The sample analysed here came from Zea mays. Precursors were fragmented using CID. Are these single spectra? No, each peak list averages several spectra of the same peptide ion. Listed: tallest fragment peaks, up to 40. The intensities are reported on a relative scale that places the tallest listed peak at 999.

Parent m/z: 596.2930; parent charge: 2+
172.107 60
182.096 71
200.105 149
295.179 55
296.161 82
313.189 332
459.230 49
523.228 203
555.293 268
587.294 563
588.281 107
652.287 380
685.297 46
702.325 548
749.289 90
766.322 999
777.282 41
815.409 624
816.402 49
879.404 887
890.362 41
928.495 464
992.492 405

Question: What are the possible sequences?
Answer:
1. QAILNENM(ox)SR | 99%

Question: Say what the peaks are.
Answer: y_4 (523.228) | y_5 (652.287) | y_6 (766.322) | y_7 (879.404) | y_8 (992.492) | b_2 (200.105) | b_3 (313.189) | y_4-CH4SO (459.230) | y_5-CH4SO (588.281) | y_6-CH4SO (702.325) | y_6-NH3 (749.289) | y_7-CH4SO (815.409) | y_8-CH4SO (928.495) | b_2-H2O (182.096) | b_3-H2O (295.179) | b_3-NH3 (296.161) | a_2 (172.107) | precursor-H2O^2+ (587.294) | y_7-CH4SO isotope (816.402)

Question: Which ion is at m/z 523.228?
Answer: m/z 523.228 is assigned as y_4, that is, the last 4 residues (NMSR), charge 1+.

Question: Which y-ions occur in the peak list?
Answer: y4, y5, y6, y7 and y8.